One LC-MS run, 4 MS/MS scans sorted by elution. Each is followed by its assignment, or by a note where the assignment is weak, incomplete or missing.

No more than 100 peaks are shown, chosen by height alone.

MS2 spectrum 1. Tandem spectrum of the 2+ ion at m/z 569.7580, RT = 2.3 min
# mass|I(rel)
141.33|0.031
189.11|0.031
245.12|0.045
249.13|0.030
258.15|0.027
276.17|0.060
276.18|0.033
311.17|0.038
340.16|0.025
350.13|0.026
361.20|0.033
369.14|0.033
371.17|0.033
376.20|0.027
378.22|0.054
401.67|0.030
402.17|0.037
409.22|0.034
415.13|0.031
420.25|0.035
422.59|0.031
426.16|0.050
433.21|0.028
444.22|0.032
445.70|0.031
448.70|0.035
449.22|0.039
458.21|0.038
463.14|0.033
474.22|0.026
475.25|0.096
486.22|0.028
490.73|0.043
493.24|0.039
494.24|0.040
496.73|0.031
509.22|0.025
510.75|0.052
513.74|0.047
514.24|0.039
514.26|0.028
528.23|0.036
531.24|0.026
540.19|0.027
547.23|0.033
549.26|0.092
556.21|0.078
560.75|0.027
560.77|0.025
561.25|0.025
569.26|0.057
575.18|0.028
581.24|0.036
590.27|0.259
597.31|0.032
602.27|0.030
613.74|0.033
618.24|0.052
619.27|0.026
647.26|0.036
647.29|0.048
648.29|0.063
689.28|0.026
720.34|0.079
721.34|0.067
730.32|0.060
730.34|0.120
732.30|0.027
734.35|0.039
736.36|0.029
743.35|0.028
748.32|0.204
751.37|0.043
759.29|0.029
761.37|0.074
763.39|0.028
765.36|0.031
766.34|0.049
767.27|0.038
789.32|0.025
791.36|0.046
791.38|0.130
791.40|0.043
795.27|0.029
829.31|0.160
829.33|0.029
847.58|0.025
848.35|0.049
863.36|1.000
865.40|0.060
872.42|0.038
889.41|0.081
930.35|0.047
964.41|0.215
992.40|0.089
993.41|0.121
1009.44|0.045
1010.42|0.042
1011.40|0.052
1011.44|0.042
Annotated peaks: 549.26 (y5) | 361.20 (b2) | 475.25 (b3) | 590.27 (b4) | 647.29 (b5) | 748.32 (b6) | 863.36 (b7) | 992.40 (b8) | 258.15 (y2-H2O) | 474.22 (y4-H2O) | 531.24 (y5-H2O) | 647.26 (y6-NH3) | 458.21 (b3-NH3) | 730.32 (b6-H2O) | 720.34 (a6) | 560.75 (p-H2O(2+)) | 561.25 (p-H2O(2+) M+1)
Best match: (+57.02)-RFNDGTDEK (likely)

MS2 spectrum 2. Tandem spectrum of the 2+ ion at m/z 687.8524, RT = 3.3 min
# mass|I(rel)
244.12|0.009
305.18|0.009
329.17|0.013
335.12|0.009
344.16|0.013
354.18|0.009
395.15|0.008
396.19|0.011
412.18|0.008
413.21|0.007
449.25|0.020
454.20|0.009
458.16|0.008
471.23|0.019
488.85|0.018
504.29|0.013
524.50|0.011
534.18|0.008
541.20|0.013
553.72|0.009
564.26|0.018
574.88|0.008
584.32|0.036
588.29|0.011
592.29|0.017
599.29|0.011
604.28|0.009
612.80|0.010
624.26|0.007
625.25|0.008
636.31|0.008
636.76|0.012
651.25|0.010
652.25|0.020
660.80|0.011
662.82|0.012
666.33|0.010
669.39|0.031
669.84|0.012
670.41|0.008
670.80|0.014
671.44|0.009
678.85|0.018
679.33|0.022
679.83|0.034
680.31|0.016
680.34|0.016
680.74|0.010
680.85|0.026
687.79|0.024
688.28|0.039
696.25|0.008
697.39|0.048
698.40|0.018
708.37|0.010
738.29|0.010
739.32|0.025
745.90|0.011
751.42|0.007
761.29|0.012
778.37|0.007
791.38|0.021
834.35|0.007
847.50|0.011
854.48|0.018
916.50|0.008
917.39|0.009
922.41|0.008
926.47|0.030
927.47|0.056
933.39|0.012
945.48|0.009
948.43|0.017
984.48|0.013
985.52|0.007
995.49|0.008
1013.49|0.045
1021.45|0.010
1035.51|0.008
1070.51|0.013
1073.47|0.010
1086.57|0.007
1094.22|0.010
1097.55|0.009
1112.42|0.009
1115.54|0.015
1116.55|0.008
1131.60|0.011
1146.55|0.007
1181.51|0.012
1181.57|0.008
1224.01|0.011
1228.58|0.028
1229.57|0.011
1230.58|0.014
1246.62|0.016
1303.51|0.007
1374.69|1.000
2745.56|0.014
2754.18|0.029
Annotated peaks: 564.26 (y5) | 791.38 (y7) | 471.23 (b3) | 584.32 (b4) | 697.39 (b5) | 926.47 (b7) | 1013.49 (b8) | 1228.58 (b10) | 244.12 (y2-NH3) | 454.20 (b3-NH3) | 995.49 (b8-H2O) | 669.39 (a5) | 678.85 (p-H2O(2+)) | 679.33 (p-NH3(2+)) | 1374.69 (p) | 679.83 (p-NH3(2+) M+1) | 680.34 (p-NH3(2+) M+2)
Best match: (+57.02)-RQELINDSTNK (long shot) or RQE(+57.02)LINDSTNK (long shot)

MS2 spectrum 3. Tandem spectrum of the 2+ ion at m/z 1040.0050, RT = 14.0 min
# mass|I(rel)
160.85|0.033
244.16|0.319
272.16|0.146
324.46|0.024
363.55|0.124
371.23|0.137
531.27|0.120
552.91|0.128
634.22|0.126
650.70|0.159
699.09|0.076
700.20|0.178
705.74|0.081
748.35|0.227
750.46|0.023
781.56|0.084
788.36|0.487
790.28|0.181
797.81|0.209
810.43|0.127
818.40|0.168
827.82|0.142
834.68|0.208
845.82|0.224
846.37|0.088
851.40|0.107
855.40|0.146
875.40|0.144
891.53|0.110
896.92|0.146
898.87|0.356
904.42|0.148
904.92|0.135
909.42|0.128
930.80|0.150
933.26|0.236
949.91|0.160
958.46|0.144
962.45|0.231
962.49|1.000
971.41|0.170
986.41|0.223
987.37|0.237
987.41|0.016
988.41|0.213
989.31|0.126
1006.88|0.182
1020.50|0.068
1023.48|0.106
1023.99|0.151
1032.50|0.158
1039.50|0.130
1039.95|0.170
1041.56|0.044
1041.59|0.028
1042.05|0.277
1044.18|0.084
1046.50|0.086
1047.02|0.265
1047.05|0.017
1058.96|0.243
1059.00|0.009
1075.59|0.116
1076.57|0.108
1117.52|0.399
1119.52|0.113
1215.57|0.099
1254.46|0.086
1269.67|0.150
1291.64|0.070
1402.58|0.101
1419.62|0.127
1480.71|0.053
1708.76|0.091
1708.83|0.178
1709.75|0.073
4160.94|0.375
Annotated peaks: 962.49 (y8) | 1075.59 (y9) | 1291.64 (y11) | 1708.76 (y14) | 904.42 (y15(2+)) | 272.16 (b2) | 371.23 (b3) | 531.27 (b4) | 788.36 (b6) | 875.40 (b7) | 1117.52 (b9) | 846.37 (y14-NH3(2+)) | 986.41 (b8-H2O) | 244.16 (a2) | 904.92 (y15(2+) M+1) | 987.41 (b8-H2O M+1) | 1709.75 (y14 M+1)
Best match: (+57.02)-TIVC(+57.02)QESELPDELLYGR (toss-up)

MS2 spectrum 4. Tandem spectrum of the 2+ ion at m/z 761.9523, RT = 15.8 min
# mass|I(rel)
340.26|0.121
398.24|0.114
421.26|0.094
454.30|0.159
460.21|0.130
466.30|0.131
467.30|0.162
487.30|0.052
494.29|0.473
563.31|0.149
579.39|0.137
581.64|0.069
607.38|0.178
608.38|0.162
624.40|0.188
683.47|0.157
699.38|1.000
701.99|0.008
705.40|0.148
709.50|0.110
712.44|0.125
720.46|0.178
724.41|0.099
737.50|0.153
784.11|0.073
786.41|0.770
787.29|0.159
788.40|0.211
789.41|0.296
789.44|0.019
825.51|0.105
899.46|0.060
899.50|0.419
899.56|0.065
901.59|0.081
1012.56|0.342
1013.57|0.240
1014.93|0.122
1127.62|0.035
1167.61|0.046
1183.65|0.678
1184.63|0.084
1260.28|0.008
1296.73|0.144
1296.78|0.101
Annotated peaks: 487.30 (y4) | 699.38 (y6) | 786.41 (y7) | 899.50 (y8) | 1012.56 (y9) | 1183.65 (y11) | 1296.73 (y12) | 705.40 (y13(2+)) | 340.26 (b3) | 624.40 (b6) | 737.50 (b7) | 494.29 (b5-NH3) | 607.38 (b6-NH3) | 720.46 (b7-NH3) | 709.50 (a7) | 398.24 (int LLGN) | 1013.57 (y9 M+1)
Best match: LLLGNLLSPDNVVR (near certain)
Cleavages seen: 8 of 13 | Order taken from the database: G4-N5, P9-D10, N11-R14

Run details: Derived from Mus musculus. Conditions of this sample: material: sperm; genotype: wild type; extract: urea lysate, trypsin digest. Proteins were cut into peptides with trypsin. Data were collected on timsTOF Pro.